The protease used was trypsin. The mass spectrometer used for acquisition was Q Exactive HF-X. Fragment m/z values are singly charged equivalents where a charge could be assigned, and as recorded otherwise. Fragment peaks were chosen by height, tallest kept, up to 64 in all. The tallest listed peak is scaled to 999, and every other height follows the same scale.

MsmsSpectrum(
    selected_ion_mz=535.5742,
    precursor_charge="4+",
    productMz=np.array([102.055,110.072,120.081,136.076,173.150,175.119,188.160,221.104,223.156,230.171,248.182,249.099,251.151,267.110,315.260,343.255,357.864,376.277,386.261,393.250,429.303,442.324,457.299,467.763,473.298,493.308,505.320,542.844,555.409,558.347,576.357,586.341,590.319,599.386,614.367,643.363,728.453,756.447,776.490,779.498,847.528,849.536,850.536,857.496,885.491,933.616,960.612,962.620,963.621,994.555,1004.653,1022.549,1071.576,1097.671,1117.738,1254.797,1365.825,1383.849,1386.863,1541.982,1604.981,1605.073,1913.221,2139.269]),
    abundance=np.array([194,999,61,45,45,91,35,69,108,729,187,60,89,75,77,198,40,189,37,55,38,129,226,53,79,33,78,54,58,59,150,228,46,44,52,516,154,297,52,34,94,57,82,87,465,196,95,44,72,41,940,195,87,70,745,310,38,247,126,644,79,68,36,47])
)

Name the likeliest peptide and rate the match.
[+229.1629]-INEGLEHLAK[+229.1629]AEK[+229.1629]
Estimated confidence: high, 99%
Not ruled out: nothing close

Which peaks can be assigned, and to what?
102.055,imm. E
110.072,imm. H
223.156,int HL-CO
230.171,tag ion
249.099,int EH-H2O
251.151,int HL
267.110,int EH
315.260,a1
343.255,b1
376.277,y1
429.303,a2
457.299,b2
505.320,y2
558.347,a3
576.357,y3
586.341,b3
643.363,b4
728.453,a5
756.447,b5
857.496,a6
885.491,b6
933.616,y4
994.555,a7
1004.653,y5
1022.549,b7
1117.738,y6
1254.797,y7
1365.825,y8-H2O
1383.849,y8
2139.269,prec